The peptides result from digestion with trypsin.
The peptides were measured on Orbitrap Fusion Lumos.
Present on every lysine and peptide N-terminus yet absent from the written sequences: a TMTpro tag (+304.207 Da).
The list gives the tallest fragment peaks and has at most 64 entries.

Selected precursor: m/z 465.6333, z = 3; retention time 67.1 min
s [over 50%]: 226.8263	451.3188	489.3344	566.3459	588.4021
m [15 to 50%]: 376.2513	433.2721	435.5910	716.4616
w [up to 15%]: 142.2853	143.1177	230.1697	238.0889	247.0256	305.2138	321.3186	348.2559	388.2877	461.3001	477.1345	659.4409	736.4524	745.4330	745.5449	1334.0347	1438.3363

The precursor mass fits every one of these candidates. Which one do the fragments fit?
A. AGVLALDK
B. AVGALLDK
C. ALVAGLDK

Choice C, ALVAGLDK. Number of matched b and y ions: 5 for A, 4 for B and 8 for C.

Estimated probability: 0.99
Matched peaks:
489.3344: b2
566.3459: y2
588.4021: b3
451.3188: y1
716.4616: b5
376.2513: b1
659.4409: b4
305.2138: whole tag
736.4524: y4
348.2559: a1